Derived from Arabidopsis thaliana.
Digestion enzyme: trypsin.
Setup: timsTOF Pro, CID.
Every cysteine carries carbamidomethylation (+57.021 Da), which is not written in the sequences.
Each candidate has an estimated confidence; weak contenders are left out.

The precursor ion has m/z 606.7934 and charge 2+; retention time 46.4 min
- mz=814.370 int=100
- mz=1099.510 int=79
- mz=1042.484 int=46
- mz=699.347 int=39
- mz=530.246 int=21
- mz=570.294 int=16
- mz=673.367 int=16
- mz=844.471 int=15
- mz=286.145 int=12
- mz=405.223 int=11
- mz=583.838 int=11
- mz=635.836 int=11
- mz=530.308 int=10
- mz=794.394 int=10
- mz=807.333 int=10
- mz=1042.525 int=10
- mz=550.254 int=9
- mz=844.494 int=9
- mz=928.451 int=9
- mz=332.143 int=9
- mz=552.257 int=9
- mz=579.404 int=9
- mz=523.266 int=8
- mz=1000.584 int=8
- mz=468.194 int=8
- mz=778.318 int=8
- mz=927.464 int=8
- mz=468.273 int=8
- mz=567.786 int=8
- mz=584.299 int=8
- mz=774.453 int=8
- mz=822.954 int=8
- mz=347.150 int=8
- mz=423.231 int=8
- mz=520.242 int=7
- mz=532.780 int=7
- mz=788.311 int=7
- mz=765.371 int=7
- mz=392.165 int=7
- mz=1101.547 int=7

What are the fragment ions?
423.231 is y3, 570.294 is y4, 699.347 is y5, 814.370 is y6, 927.464 is y7, 1042.484 is y8, 1099.510 is y9, 550.254 is y9^2+, 286.145 is b3, 405.223 is y3-H2O

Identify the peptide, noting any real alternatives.
IGDLDEFEFK (99%)

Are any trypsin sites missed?
None.

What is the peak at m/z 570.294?
At m/z 570.294: y4, corresponding to the last 4 residues (FEFK), charge 1+.